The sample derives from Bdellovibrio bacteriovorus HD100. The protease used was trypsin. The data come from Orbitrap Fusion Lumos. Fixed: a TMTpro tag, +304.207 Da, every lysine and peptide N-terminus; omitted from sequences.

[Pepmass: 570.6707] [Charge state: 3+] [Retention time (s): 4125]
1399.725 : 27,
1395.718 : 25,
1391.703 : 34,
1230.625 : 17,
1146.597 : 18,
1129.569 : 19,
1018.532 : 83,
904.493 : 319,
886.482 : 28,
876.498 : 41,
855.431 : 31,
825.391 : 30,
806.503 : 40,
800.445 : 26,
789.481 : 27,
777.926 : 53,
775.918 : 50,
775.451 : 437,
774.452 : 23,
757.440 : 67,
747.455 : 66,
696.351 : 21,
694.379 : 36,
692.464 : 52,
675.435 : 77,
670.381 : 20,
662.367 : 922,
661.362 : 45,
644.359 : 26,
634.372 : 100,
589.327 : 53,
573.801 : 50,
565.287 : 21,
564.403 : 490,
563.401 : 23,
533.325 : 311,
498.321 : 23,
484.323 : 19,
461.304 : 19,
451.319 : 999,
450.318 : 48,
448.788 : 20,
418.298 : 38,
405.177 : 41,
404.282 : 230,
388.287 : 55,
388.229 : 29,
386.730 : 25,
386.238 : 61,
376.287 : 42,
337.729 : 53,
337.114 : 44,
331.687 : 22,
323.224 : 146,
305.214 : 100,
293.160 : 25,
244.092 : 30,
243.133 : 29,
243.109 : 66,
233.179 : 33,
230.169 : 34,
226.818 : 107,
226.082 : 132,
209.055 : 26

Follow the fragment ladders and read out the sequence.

Neutral precursor mass: 1708.990 Da, from m/z 570.6707 at charge 3+.

Stepping through the y ions from the C-terminus, beginning from water plus a proton (19.018):
y1 451.319: +432.301 = K(+304.21)
y2 564.403: +113.084 = L/I
y3 692.464: +128.061 = Q
y4 806.503: +114.039 = N
Subtracting the last y ion from MH+: 903.49 = an unresolved gap

The b series is read from the N-terminus and starts from a proton (1.007):
b1 404.282: +403.275 = V with the terminal +304.21
b2 533.325: +129.043 = E
b3 662.367: +129.042 = E
b4 775.451: +113.084 = L/I
b5 904.493: +129.042 = E
b6 1018.532: +114.039 = N
b7 1146.597: +128.065 = Q
Last b ion to MH+ minus water: 545.39 = a gap, perhaps K(+304.21) + L/I

Assigned peptide VEELENQLK, theoretical mass 1708.986 Da. Telling L from I takes more than these masses.

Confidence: 99%
Explained peaks:
- 226.08: int EN-H2O
- 243.11: int NQ
- 243.13: int EL
- 244.09: int EN
- 305.21: tag ion
- 376.29: a1
- 404.28: b1
- 451.32: y1
- 533.33: b2
- 564.40: y2
- 634.37: a3
- 644.36: b3-H2O
- 662.37: b3
- 675.44: y3-NH3
- 692.46: y3
- 747.46: a4
- 757.44: b4-H2O
- 775.45: b4
- 789.48: y4-NH3
- 806.50: y4
- 876.50: a5
- 886.48: b5-H2O
- 904.49: b5
- 1018.53: b6
- 1129.57: b7-NH3
- 1146.60: b7